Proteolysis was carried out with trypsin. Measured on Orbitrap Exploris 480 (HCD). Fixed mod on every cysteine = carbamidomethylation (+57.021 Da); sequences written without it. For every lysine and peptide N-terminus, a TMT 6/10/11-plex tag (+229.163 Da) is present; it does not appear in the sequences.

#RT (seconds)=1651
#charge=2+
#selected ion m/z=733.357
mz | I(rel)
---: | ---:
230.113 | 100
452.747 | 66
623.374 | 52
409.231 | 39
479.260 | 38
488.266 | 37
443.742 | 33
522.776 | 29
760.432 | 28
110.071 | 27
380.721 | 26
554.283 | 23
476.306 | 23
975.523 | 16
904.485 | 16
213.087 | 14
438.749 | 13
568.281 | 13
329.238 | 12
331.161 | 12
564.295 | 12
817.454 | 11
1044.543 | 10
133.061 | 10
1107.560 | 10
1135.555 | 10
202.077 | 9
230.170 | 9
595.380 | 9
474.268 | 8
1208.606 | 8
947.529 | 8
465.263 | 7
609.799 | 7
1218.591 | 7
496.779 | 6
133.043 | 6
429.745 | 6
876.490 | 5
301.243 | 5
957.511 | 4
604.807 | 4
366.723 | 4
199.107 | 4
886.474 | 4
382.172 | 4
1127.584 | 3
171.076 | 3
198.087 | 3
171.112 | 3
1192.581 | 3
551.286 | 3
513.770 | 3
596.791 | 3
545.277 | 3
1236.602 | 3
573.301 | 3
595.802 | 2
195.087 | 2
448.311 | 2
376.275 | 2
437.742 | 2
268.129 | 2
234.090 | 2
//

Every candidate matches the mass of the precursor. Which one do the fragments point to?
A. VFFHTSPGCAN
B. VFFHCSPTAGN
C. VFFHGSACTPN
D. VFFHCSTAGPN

Answer: C
Count the b and y ions that match: 5 for A, 5 for B, 16 for C and 7 for D.

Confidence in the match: firm, 99%
Ions assigned: 110.071 -> Imm-H, 133.043 -> Imm-C(cam), 133.061 -> y(1), 171.112 -> TP-CO internal, 195.087 -> HG internal, 199.107 -> TP internal, 213.087 -> y(2)-NH3, 230.113 -> y(2), 230.170 -> cleaved tag, 301.243 -> a(1), 329.238 -> b(1), 331.161 -> y(3), 409.231 -> b(5)^2, 443.742 -> b(6)-H2O^2, 448.311 -> a(2), 452.747 -> b(6)^2, 476.306 -> b(2), 479.260 -> b(7)-H2O^2, 488.266 -> b(7)^2, 568.281 -> b(8)^2, 595.380 -> a(3), 609.799 -> b(9)-H2O^2, 623.374 -> b(3), 760.432 -> b(4), 817.454 -> b(5), 876.490 -> a(6), 886.474 -> b(6)-H2O, 904.485 -> b(6), 947.529 -> a(7), 957.511 -> b(7)-H2O, 975.523 -> b(7), 1107.560 -> a(8), 1135.555 -> b(8), 1208.606 -> a(9), 1218.591 -> b(9)-H2O, 1236.602 -> b(9)